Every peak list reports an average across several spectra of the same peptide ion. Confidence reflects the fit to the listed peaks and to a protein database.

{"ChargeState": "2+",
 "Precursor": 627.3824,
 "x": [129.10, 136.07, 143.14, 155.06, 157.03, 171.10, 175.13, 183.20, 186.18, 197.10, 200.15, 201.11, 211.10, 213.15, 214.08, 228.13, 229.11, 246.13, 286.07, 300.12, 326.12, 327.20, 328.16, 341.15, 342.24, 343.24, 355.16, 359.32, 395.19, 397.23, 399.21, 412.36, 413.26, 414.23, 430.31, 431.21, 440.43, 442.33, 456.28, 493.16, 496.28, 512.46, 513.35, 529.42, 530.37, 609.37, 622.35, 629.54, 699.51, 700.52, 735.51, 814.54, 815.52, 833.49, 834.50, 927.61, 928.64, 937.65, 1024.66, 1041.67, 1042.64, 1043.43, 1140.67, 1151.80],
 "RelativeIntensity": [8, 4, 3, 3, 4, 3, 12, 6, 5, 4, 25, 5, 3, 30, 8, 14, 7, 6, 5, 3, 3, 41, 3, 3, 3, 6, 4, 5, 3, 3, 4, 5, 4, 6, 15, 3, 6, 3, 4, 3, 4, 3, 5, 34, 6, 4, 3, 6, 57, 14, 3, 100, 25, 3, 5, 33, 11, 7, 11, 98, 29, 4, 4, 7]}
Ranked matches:
1) LVNLDAVVALAR (confidence 99%)
Formula: C56H100N16O16
Theoretical neutral mass: 1252.7503 Da
Share of listed intensity explained: 74%
Order not fixed by the main ion series: A6-V7
Peak assignments:
m/z 175.13: y1
m/z 246.13: y2
m/z 359.32: y3
m/z 430.31: y4
m/z 529.42: y5
m/z 699.51: y7
m/z 814.54: y8
m/z 927.61: y9
m/z 1041.67: y10
m/z 1140.67: y11
m/z 213.15: b2
m/z 327.20: b3
m/z 440.43: b4
m/z 228.13: y2-H2O
m/z 342.24: y3-NH3
m/z 1024.66: y10-NH3
m/z 609.37: b6-NH3
m/z 431.21: y4 13C
m/z 530.37: y5 13C
m/z 700.52: y7 13C
m/z 815.52: y8 13C
m/z 928.64: y9 13C
m/z 1042.64: y10 13C

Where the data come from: The sample derives from Zea mays. Fragmentation: HCD. MS2 resolution: low (0.5 m/z tolerance).